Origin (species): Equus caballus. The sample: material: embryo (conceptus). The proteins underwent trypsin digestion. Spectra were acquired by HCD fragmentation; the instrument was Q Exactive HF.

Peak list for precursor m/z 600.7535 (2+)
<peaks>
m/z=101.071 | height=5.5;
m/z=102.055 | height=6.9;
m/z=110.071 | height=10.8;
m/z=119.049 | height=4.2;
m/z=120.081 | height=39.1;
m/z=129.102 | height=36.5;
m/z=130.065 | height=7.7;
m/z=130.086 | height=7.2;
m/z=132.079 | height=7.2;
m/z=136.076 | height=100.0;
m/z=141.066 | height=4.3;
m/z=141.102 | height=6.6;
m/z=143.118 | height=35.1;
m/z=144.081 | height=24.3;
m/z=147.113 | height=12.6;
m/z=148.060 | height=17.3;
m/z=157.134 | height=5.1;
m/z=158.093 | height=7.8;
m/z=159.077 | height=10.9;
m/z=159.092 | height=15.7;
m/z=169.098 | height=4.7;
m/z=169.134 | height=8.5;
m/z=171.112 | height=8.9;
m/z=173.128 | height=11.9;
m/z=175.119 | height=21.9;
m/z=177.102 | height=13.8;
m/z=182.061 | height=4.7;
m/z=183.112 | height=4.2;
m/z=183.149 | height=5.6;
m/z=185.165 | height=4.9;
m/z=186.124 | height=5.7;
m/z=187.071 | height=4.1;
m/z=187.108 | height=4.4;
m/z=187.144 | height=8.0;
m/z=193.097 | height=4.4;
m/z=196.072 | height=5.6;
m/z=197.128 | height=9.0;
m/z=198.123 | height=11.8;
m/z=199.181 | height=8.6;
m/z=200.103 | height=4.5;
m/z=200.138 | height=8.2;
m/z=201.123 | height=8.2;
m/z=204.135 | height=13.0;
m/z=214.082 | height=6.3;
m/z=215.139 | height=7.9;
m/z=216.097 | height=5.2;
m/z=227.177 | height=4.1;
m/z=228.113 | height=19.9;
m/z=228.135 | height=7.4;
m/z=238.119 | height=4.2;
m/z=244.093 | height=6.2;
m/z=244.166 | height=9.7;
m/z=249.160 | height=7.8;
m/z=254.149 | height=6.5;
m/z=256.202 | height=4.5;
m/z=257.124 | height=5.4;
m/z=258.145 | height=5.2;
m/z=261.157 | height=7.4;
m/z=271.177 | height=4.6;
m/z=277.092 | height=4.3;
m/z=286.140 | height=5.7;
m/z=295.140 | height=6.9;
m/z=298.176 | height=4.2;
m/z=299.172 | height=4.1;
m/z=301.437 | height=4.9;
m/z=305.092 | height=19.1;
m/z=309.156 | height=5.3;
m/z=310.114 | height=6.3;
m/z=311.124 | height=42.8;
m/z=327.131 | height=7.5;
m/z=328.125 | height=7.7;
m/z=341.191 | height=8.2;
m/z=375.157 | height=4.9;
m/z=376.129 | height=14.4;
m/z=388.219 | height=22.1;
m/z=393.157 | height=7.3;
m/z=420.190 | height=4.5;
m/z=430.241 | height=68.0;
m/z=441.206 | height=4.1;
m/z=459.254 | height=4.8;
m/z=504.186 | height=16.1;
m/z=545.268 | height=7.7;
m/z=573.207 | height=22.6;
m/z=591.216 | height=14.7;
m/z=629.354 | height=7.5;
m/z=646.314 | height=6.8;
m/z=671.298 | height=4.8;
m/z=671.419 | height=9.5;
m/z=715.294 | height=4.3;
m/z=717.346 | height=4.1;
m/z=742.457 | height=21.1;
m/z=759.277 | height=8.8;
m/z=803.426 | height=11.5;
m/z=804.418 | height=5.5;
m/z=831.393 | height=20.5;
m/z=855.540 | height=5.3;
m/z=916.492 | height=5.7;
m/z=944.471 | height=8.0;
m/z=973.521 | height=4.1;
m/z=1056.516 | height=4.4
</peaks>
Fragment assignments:
y1	148.060
y2	311.124
b2	305.092
b3	376.129
b4	504.186
b5	591.216
b5-H2O	573.207
immonium Q	101.071
immonium E	102.055
immonium Y	136.076
immonium W	159.092
Top candidate: (cam)-SC(cam)AQSWIYE
Confidence: very likely, 90%
Molecular formula: C52H73N13O18S; Error: +0.6 ppm; Bond coverage: 6 of 8; From protein: Nucleoside diphosphate kinase (NME1, A0A9L0RRS1); Species: Equus caballus; Precursor neutral mass: 1199.492 Da